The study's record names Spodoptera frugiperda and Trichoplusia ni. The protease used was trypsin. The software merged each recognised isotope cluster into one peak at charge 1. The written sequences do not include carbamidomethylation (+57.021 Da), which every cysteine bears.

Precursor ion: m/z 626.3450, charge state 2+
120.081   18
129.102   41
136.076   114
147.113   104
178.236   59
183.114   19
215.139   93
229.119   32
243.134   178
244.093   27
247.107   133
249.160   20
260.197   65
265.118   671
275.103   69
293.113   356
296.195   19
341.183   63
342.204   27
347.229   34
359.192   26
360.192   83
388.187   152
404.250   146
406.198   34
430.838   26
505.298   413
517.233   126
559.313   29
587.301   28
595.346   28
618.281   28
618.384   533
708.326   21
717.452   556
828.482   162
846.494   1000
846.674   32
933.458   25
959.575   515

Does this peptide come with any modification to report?
No, there is none to report.

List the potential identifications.
EYIEVITGSIK
Conf.: 99%
Not ruled out: none in contention

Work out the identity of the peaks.
147.11 [y1 +K] | 260.20 [y2 +I] | 347.23 [y3 +S] | 404.25 [y4 +G] | 505.30 [y5 +T] | 618.38 [y6 +I] | 717.45 [y7 +V] | 846.49 [y8 +E] | 959.58 [y9 +I] | 293.11 [b2 +EY] | 406.20 [b3 +I] | 129.10 [y1-H2O] | 828.48 [y8-H2O] | 275.10 [b2-H2O] | 388.19 [b3-H2O] | 517.23 [b4-H2O] | 265.12 [a2] | 215.14 [int IT] | 229.12 [int EV] | 243.13 [int IE] | 342.20 [int IEV] | 359.19 [int ITGS] | 136.08 [Imm-Y]

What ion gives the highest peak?
The peak at m/z 846.494 belongs to y8, i.e. the last 8 residues (EVITGSIK), charge 1+.

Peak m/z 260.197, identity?
m/z 260.197, ion y2, the last 2 residues (IK), charge 1+.

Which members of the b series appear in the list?
b2 and b3.

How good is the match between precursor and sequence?
Calculated m/z: 626.3452; error: -0.3 ppm.